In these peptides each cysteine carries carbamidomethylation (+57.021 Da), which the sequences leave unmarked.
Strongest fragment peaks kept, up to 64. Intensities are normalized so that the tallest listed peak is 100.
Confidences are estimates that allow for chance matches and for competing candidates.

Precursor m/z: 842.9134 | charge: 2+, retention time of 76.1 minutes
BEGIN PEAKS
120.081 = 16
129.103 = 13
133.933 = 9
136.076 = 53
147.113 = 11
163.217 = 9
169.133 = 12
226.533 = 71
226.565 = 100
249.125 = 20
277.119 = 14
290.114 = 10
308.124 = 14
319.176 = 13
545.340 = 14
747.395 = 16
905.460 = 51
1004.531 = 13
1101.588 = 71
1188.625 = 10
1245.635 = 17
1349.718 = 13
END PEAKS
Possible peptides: {"EFYGSPVSASDILSGR": "99%"}
PTMs: none | Precursor mass error: +1.1 ppm | Bonds covered: 9 of 15 | Observed mass: 1683.812 Da
Peak annotations:
* 1101.59 = y(11)
* 136.08 = Y immonium
* 905.46 = y(9)
* 249.13 = a(2)
* 1245.64 = y(13)
* 120.08 = F immonium
* 747.40 = y(7)
* 277.12 = b(2)
* 545.34 = y(5)
* 308.12 = internal-YGS
* 1004.53 = y(10)
* 319.18 = y(3)
* 290.11 = internal-YGS-H2O
* 1188.63 = y(12)

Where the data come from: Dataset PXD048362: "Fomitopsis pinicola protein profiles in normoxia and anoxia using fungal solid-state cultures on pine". The sample was obtained from Fomitopsis pinicola. Proteolysis was carried out with trypsin. For these measurements the instrument was Orbitrap Exploris 480.